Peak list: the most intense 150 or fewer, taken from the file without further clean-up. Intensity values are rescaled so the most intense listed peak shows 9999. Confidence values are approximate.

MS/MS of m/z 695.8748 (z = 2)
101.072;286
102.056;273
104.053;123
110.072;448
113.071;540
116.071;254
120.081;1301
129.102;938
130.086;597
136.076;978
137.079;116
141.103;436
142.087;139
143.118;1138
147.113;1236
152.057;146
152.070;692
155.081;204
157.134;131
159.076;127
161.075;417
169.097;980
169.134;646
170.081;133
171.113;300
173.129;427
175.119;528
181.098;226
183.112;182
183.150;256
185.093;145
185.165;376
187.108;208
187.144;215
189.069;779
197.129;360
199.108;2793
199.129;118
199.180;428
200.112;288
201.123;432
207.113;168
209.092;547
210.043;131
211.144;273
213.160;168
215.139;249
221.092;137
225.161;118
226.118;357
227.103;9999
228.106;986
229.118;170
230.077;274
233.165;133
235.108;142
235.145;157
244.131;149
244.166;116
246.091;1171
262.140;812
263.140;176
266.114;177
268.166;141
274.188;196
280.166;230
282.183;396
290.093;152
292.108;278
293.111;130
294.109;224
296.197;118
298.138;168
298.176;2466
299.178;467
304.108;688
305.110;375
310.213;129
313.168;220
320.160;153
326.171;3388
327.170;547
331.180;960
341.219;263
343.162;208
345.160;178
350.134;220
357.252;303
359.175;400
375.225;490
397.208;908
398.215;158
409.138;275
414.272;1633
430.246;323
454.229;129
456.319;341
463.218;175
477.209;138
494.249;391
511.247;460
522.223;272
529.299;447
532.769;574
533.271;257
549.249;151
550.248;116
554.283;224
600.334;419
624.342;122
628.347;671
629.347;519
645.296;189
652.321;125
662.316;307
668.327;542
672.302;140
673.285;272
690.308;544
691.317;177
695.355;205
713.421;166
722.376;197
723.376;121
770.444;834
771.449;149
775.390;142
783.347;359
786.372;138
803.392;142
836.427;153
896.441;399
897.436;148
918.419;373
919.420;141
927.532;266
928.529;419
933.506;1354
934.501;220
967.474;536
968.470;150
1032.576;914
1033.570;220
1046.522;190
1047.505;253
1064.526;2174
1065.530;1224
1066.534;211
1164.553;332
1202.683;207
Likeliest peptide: GMGIVYGLADGPLK
How sure: high
Alternatives: none
Intensity explained: 20%
Cleavages seen: 11 of 13
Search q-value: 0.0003
Protein match: Proteasome component Ecm29 N-terminal domain-containing protein (ecps-1, Q18983)
Protein positions: 981-994
Species: Caenorhabditis elegans
Precursor neutral mass: 1389.735 Da
Order not shown by the fragments: G1-M2, P12-L13
Ions assigned:
ion	m/z
y4	414.272
y9	933.506
y1	147.113
b3	246.091
immonium Y	136.076
a4	331.180
y1-H2O	129.102
y10	1032.576
y8	770.444
b2	189.069
y1-NH3	130.086
y5	529.299
y6	600.334
a2	161.075
b4	359.175
y3	357.252
y9 iso1	934.501
y10 iso1	1033.570
y12	1202.683
y7	713.421
y8 iso1	771.449
immonium M	104.053
immonium Y iso1	137.079

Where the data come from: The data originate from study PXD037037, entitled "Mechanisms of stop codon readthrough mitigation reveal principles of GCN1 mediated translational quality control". Species listed for the study: Caenorhabditis elegans and Homo sapiens. The digestion used trypsin. The instrument was Q Exactive HF, and the fragmentation method was HCD.